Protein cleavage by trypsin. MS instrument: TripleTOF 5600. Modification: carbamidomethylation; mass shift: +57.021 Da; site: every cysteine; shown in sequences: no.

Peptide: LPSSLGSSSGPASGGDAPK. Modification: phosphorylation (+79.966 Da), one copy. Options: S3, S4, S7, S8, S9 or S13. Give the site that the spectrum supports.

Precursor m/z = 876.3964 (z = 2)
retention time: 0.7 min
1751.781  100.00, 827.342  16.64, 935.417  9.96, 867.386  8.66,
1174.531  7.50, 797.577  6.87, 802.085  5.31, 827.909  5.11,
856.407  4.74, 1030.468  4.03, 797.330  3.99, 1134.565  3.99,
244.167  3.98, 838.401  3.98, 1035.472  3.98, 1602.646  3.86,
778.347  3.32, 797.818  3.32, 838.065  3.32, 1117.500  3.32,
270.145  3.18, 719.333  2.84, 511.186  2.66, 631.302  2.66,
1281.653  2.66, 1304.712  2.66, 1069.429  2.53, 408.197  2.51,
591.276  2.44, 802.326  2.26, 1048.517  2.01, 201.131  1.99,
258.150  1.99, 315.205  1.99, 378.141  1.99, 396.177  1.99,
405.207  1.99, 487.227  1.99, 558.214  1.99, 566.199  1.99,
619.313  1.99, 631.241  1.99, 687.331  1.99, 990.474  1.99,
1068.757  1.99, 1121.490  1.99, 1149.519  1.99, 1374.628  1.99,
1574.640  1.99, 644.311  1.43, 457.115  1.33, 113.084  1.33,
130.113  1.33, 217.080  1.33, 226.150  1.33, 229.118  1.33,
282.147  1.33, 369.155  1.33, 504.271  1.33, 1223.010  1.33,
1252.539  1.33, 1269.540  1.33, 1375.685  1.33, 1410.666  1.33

With the modification on S3 there is a fit to b3 at 378.141 and y16 at 1374.628; with it on S4 there is not. Fits S3, not S7: b3 at 378.141, y13 at 1117.500 and y14 at 1174.531. A modification at S3 accounts for y12 at 1030.468, y13 at 1117.500 and y14 at 1174.531, whereas one at S8 does not. Localized to S3: LPS[Phospho]SLGSSSGPASGGDAPK.

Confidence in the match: very likely
Ion assignments: y2 at 244.17, y3 at 315.21, b3 at 378.14, y7 at 631.30, y15++ at 644.31, y10-H2O at 838.40, y10 at 856.41, precursor-H2O++ at 867.39, y12 at 1030.47, y13 at 1117.50, b12 at 1121.49, y14 at 1174.53, y16 at 1374.63, b17-H3PO4 at 1410.67, precursor at 1751.78